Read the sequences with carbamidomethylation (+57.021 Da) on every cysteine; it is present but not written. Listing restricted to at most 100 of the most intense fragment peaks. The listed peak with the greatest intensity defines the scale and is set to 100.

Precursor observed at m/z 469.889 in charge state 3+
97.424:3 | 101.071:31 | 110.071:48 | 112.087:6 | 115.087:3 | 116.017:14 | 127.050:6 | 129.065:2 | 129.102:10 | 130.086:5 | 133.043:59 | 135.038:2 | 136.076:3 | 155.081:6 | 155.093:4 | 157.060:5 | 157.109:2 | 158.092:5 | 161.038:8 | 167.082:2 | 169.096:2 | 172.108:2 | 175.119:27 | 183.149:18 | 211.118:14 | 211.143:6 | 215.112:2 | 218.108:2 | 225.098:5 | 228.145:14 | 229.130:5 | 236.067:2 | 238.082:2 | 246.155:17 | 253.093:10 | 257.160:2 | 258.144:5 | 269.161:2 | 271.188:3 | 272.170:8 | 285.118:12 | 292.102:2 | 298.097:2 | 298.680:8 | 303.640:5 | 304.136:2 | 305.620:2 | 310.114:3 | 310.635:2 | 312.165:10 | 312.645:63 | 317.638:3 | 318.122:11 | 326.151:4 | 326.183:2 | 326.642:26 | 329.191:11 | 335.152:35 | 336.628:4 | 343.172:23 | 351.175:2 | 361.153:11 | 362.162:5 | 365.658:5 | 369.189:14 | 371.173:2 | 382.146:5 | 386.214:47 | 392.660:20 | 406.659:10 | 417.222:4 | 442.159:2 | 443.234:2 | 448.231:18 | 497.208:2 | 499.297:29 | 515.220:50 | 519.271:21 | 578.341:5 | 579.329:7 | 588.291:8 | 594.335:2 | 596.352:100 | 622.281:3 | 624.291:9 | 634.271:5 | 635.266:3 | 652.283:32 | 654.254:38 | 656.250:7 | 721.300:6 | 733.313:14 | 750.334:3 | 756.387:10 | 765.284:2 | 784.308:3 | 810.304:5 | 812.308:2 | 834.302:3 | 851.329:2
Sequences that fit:
- ARN[+0.9840]GDHCPLGPGR [firm, 98%]
Mods: deamidation on N3; Calculated monoisotopic mass: 1406.6473 Da; Backbone bonds with an ion: 9 of 12; Species: Homo sapiens; Measured neutral mass: 1406.645 Da; Stretches of unproven order: A1-R2, G4-D5, P11-G12
Marked peaks:
* 110.07 = H immonium
* 112.09 = R-NH3 immonium
* 133.04 = C(cam) immonium
* 155.08 = GP internal
* 157.11 = y1-H2O
* 158.09 = y1-NH3
* 175.12 = y1
* 183.15 = PL-CO internal
* 211.12 = b2-NH3
* 211.14 = PL internal
* 215.11 = y2-NH3
* 225.10 = DH-CO internal
* 228.15 = b2
* 253.09 = DH internal
* 298.10 = HC internal
* 298.68 = y6++
* 310.11 = GDH internal
* 312.17 = y3-NH3
* 317.64 = b6-H2O++
* 326.64 = b6++
* 329.19 = y3
* 343.17 = b3
* 369.19 = y4-NH3
* 371.17 = CPL internal
* 386.21 = y4
* 406.66 = b7++
* 497.21 = b5-H2O
* 499.30 = y5
* 515.22 = b5
* 579.33 = y6-NH3
* 596.35 = y6
* 634.27 = b6-H2O
* 652.28 = b6
* 756.39 = y7
* 812.31 = b7

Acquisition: The sample material stems from Homo sapiens. Protease: trypsin. Recorded with HCD fragmentation (instrument: Q Exactive).